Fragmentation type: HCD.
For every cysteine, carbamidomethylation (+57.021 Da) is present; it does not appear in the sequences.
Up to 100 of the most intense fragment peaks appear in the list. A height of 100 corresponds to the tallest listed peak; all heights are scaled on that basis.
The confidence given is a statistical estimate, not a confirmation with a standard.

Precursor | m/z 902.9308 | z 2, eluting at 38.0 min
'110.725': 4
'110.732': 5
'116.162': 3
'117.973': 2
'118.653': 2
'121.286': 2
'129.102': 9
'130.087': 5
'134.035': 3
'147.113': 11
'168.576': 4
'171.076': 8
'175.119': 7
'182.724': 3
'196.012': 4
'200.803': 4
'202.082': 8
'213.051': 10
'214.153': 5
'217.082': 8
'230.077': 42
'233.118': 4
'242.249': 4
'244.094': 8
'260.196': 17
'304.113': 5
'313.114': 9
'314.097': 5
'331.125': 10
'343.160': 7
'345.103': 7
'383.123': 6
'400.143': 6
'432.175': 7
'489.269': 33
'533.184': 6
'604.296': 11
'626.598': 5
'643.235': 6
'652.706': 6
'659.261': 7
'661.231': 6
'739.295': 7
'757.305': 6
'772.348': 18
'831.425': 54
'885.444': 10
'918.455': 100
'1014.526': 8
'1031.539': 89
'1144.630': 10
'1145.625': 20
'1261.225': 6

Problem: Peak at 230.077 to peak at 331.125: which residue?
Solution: The observed gap, 101.048, agrees with the residue mass of threonine (T), 101.048.

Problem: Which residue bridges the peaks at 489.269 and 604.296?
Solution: The match is aspartate (D): gap 115.027, residue mass 115.027.

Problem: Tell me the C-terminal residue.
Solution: K = lysine.

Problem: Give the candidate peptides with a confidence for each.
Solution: NDTSDQIISGGIDNDIK
Confidence: near certain

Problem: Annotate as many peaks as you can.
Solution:
ion	m/z
y1	147.113
y2	260.196
y4	489.269
y5	604.296
y8	831.425
y9	918.455
y10	1031.539
y11	1144.630
b2	230.077
b3	331.125
b5	533.184
y1-18	129.102
y1-17	130.087
y10-17	1014.526
b2-17	213.051
b3-18	313.114
b3-17	314.097
b4-18	400.143
b6-18	643.235
b7-17	757.305
a2	202.082
int DT	217.082
int DQ	244.094
int DTS	304.113
int IDN	343.160
int DND	345.103
int TSDQ	432.175

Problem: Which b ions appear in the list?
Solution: b2, b3 and b5.

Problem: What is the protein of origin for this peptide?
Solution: U5 small nuclear ribonucleoprotein 40 kDa protein (SNRNP40, Q96DI7), residues 202 to 218.

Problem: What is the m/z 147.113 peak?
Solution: The peak at m/z 147.113 is the ion y1, which here means the last residue (K), charge 1+.

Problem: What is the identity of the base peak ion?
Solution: mz=918.455; ion=y9; description=the last 9 residues (SGGIDNDIK), charge 1+